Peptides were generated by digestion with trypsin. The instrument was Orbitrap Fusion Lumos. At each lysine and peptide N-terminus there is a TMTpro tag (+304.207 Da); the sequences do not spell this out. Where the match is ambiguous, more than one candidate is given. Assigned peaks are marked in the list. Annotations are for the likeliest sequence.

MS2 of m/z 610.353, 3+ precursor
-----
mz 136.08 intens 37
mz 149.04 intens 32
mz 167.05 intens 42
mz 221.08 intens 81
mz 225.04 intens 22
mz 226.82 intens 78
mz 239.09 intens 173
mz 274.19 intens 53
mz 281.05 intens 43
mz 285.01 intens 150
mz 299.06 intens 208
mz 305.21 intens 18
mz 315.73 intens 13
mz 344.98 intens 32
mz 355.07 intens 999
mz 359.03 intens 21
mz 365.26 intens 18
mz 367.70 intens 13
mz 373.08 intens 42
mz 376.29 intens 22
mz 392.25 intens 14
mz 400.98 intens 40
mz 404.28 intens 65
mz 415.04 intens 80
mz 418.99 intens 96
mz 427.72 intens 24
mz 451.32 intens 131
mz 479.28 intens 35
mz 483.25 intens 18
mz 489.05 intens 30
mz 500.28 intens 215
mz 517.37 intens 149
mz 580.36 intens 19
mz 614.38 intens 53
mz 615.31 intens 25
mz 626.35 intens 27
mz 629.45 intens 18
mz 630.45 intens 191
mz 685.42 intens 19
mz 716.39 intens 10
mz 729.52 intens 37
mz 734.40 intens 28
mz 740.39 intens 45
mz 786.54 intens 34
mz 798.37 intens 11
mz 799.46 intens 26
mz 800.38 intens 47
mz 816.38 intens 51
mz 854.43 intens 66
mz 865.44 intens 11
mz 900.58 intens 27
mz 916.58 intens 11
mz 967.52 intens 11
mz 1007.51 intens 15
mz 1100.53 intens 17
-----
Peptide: not identified
Neutral mass: 1828.037 Da